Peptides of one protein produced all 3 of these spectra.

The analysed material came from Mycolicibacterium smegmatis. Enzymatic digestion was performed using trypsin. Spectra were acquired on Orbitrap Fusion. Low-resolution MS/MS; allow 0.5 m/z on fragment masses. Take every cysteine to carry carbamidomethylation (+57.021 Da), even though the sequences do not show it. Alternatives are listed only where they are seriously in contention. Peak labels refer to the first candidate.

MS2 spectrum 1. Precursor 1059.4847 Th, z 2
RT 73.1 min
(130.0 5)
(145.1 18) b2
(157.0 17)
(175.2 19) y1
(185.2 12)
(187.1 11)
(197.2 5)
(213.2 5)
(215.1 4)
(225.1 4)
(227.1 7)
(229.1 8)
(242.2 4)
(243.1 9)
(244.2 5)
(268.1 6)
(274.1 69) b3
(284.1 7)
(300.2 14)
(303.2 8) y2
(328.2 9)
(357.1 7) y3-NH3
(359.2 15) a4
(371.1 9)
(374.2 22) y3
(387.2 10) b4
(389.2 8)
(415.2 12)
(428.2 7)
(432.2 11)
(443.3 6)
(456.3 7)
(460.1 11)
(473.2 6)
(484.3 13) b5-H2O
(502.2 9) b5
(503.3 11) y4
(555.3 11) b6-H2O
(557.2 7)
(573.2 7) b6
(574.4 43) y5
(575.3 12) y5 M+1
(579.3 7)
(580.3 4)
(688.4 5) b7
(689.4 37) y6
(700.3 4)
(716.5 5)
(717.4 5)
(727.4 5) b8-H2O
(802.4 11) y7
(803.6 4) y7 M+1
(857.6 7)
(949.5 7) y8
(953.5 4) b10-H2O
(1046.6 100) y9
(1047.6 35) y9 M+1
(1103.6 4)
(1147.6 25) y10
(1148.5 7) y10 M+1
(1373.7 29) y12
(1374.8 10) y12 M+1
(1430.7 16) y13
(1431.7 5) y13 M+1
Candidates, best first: {"SGEIDADGPETPFIDAEAQR": "99%"}

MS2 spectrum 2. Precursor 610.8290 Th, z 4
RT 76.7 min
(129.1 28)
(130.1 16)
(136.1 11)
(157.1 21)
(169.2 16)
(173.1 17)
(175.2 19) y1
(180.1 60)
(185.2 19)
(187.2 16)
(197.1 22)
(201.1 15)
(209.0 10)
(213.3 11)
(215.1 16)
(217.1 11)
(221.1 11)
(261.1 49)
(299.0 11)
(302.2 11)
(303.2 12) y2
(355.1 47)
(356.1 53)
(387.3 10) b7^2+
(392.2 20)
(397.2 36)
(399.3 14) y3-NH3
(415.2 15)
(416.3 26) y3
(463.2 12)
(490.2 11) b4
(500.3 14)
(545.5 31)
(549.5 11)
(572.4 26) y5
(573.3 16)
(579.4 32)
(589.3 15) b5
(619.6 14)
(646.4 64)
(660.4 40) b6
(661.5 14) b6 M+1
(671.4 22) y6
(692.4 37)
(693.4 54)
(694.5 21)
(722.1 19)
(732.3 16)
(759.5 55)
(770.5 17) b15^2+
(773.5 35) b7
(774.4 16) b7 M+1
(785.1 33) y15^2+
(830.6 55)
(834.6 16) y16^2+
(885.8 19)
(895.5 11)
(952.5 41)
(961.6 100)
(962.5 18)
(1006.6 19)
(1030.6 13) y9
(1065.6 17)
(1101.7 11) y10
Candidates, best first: {"ARDFVALVSSGVHAETEVGVLQR": "99%"}

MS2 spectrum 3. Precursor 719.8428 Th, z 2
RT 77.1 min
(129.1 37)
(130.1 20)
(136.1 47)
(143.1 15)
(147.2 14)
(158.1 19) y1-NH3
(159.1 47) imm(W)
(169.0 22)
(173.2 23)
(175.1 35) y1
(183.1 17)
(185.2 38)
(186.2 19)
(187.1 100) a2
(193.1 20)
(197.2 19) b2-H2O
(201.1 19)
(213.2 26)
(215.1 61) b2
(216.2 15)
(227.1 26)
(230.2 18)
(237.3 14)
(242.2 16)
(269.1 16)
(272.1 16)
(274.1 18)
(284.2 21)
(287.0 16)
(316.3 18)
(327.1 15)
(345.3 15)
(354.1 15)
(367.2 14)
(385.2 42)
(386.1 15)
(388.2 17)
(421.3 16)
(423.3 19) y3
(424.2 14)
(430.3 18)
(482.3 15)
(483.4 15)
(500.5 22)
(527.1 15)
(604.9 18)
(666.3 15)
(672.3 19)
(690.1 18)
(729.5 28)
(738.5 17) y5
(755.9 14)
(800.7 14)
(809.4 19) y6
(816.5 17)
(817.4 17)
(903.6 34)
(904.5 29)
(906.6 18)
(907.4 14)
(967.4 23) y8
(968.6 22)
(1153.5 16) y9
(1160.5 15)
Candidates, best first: {"TLAWSAAWEM[Oxidation]TR": "99%"}

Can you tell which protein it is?
Aminopeptidase N (MSMEI_4573, I7FI17).

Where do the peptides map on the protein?
TLAWSAAWEMTR (568-579), ARDFVALVSSGVHAETEVGVLQR (585-607), SGEIDADGPETPFIDAEAQR (704-723).

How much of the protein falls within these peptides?
The peptides cover 55 of the 860 residues, i.e. 6%.